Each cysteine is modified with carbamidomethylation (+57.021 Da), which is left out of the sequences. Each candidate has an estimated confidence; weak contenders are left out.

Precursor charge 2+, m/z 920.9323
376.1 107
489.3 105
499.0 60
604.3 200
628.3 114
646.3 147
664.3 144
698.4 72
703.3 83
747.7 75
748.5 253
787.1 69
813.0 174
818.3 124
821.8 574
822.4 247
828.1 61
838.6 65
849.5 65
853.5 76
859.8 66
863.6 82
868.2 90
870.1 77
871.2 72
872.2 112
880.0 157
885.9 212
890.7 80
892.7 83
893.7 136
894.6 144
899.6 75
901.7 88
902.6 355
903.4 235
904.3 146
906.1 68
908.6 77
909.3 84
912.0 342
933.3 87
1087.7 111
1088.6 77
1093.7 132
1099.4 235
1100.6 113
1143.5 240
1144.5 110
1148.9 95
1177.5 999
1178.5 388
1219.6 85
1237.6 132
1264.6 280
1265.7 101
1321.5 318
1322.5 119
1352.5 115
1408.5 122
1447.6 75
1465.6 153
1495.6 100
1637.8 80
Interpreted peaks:
- y4, 376.1
- y5, 489.3
- y6, 604.3
- y7, 703.3
- y8, 818.3
- y9, 933.3
- y11, 1177.5
- y12, 1264.6
- y13, 1321.5
- y14, 1408.5
- y15, 1495.6
- y15^2, 748.5
- y16^2, 821.8
- b7, 664.3
- b9, 908.6
- b12, 1237.6
- b13, 1352.5
- b14, 1465.6
- b16, 1637.8
- y16-18^2, 813.0
- b7-18, 646.3
- b12-18, 1219.6
- b14-18, 1447.6
- precursor-18^2, 912.0
- y11 iso1, 1178.5
- y12 iso1, 1265.7
- y13 iso1, 1322.5
Leading candidate: VVFSSGSPFDDVDLGDGK
Certainty: 99%
Modifications: none; Elemental formula: C81H121N19O30; Monoisotopic mass: 1839.8527 Da; Precursor error: -1.4 ppm; Matched intensity: 56%; Backbone bonds with an ion: 13 of 17; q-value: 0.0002; Precursor neutral mass: 1839.850 Da; Order not shown by the fragments: P8-F9, G15-D16, G17-K18

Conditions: Peptides were produced with trypsin as the protease. Precursors were fragmented using CID. Fragment masses are of low resolution, good to about 0.5 m/z.